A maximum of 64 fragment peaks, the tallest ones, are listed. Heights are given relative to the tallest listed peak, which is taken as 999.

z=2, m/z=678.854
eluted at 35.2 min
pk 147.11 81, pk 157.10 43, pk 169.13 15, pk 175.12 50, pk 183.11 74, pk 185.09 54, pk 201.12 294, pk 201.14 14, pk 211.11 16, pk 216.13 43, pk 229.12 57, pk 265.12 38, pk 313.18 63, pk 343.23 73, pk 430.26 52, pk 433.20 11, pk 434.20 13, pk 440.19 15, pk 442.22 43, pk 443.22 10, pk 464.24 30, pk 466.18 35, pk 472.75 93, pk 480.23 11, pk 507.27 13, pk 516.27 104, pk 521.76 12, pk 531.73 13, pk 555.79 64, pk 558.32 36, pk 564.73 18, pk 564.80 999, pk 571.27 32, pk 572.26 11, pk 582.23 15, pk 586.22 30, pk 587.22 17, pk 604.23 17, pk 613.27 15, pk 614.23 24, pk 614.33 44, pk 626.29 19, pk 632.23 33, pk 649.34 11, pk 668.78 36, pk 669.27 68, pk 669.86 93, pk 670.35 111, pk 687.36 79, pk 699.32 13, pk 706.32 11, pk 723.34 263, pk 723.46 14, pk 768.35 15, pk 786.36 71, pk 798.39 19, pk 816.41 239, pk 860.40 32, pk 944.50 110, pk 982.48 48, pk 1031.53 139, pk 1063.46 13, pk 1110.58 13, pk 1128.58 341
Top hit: EVPSKEEQSPVK
Assignment confidence: confident
Mods: none
Chemical formula: C58H97N15O22
Backbone bonds with an ion: 10 of 11
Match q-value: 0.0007
Source protein: Microtubule-associated protein 1B (Map1b, P15205)
Location: 606-617
Observed mass: 1355.693 Da
Residues the ladder does not order: P10-V11
Peak assignments: 147.11: y(1), 157.10: int PS-CO, 185.09: int PS, 201.12: a(2), 211.11: b(2)-H2O, 216.13: int SK, 229.12: b(2), 313.18: int PSK, 343.23: y(3), 430.26: y(4), 464.24: y(8)-NH3²⁺, 472.75: y(8)²⁺, 507.27: y(9)-H2O²⁺, 516.27: y(9)²⁺, 555.79: y(10)-H2O²⁺, 558.32: y(5), 564.80: y(10)²⁺, 571.27: int PSKEE, 614.33: y(11)²⁺, 687.36: y(6), 699.32: int PSKEEQ, 798.39: y(7)-H2O, 816.41: y(7), 944.50: y(8), 1031.53: y(9), 1110.58: y(10)-H2O, 1128.58: y(10)

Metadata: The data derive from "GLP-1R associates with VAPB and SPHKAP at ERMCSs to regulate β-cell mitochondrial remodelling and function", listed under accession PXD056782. Biological source: Rattus norvegicus. Proteins were subjected to digestion with trypsin. Note that the data were acquired on Q Exactive with HCD fragmentation.